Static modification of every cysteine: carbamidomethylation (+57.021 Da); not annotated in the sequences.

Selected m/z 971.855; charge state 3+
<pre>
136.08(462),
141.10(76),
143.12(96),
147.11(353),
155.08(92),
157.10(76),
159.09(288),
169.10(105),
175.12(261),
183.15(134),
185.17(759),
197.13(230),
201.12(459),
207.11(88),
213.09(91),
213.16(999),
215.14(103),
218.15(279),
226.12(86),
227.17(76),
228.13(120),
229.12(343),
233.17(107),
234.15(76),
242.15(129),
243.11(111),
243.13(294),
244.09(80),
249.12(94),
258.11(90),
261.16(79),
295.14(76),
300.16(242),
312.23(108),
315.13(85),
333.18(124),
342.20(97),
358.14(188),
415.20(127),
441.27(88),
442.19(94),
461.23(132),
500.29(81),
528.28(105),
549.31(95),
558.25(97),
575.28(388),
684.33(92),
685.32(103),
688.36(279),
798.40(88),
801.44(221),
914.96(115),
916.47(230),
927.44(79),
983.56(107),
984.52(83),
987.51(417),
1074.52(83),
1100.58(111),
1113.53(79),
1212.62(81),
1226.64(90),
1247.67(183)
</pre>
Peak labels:
213.16 → b2
185.17 → a2
201.12 → y2-NH3
987.51 → y9
575.28 → y5
147.11 → y1
229.12 → internal-VE
243.13 → internal-EL
159.09 → imm(W)
218.15 → y2
688.36 → y6
300.16 → internal-IAD
916.47 → y8
801.44 → y7
358.14 → internal-NQD
1247.67 → y11
461.23 → y4
415.20 → internal-VEW
333.18 → y3
228.13 → internal-LN
1100.58 → y10
243.11 → internal-NQ
312.23 → b3
983.56 → b8
233.17 → internal-FI-CO
528.28 → internal-LVEW
215.14 → internal-EL-CO
342.20 → internal-LVE
558.25 → y5-NH3
442.19 → internal-PSQE
213.09 → internal-DP
258.11 → internal-QE
441.27 → b4
315.13 → internal-QDA
244.09 → internal-QD
261.16 → internal-FI
227.17 → internal-IL
Candidate: VLVEWLKDPSQELEFIADILNQDAK (0.99)
Modified residues: none
Backbone bonds with an ion: 15 of 24
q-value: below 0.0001
Source protein: Protein farnesyltransferase/geranylgeranyltransferase type-1 subunit alpha (FNTA, A0ABI7YEF4)

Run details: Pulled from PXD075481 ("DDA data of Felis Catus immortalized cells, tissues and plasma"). Material from Felis catus was analysed. Experimental condition: material: brain tissue; health: healthy. The sample was digested using trypsin. MS2 spectra: HCD, acquired on Q Exactive HF.